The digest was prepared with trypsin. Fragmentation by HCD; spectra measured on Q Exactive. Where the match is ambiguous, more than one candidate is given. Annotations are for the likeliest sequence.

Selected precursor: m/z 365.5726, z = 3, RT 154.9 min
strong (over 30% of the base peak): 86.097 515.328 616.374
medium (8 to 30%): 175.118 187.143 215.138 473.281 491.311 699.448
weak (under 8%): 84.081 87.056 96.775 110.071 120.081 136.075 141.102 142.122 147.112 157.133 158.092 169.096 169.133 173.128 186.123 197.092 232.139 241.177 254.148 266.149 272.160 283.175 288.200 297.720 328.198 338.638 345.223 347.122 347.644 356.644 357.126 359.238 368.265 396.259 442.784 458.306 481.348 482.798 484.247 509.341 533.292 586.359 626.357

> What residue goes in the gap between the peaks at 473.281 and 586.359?
Observed difference: 113.078. Matching residue: leucine or isoleucine (L/I). Residue mass: 113.084.

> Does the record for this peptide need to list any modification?
Yes, the peptide bears carbamidomethylation on K3.

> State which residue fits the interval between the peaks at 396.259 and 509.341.
Observed 113.082, residue mass 113.084, matched to leucine or isoleucine (L/I).

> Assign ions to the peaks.
175.118 -> y1; 288.200 -> y2; 359.238 -> y3; 473.281 -> y4; 586.359 -> y5; 699.448 -> y6; 442.784 -> y7++; 491.311 -> y8++; 396.259 -> b3; 509.341 -> b4; 158.092 -> y1-NH3; 482.798 -> y8-NH3++; 368.265 -> a3; 481.348 -> a4; 283.175 -> internal-PK[+57.0215]; 86.097 -> immonium L/I; 87.056 -> immonium N

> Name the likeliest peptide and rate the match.
LPK[+57.0215]ILNALR (90%)

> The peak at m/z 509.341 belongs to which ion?
mz=509.341; ion=b4; description=the first 4 residues (LPKI), charge 1+

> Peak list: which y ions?
y1, y2, y3, y4, y5, y6, y7 and y8.